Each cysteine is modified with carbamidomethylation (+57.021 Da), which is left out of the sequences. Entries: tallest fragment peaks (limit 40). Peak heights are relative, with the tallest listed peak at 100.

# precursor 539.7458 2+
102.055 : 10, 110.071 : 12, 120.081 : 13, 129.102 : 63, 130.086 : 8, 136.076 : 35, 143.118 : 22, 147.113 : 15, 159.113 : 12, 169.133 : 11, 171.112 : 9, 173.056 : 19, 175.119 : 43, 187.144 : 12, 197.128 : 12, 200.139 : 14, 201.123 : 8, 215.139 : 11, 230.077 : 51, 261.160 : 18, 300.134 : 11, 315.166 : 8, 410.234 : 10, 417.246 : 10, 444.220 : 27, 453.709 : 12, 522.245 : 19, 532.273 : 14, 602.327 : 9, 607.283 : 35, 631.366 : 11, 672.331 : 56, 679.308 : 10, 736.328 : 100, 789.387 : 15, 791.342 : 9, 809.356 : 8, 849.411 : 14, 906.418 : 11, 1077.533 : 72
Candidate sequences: {"DGGLGM(ox)DLER": 0.99}
Theoretical neutral mass: 1077.4761 Da; Error: +0.9 ppm; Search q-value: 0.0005; Observed mass: 1077.477 Da
Peak annotations:
102.055 : 10 [imm. E], 110.071 : 12 [?], 120.081 : 13 [?], 129.102 : 63 [?], 130.086 : 8 [?], 136.076 : 35 [?], 143.118 : 22 [?], 147.113 : 15 [?], 159.113 : 12 [?], 169.133 : 11 [?], 171.112 : 9 [?], 173.056 : 19 [b2], 175.119 : 43 [y1], 187.144 : 12 [?], 197.128 : 12 [?], 200.139 : 14 [?], 201.123 : 8 [?], 215.139 : 11 [?], 230.077 : 51 [b3], 261.160 : 18 [?], 300.134 : 11 [?], 315.166 : 8 [?], 410.234 : 10 [?], 417.246 : 10 [y3], 444.220 : 27 [?], 453.709 : 12 [?], 522.245 : 19 [?], 532.273 : 14 [y4], 602.327 : 9 [?], 607.283 : 35 [?], 631.366 : 11 [?], 672.331 : 56 [y6-CH4SO], 679.308 : 10 [y5], 736.328 : 100 [y6], 789.387 : 15 [?], 791.342 : 9 [?], 809.356 : 8 [?], 849.411 : 14 [y7], 906.418 : 11 [?], 1077.533 : 72 [?]

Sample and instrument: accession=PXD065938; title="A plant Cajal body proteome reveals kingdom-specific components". Organism: Nicotiana benthamiana. The protease here was trypsin. Note that fragments of known charge are reported as if singly charged.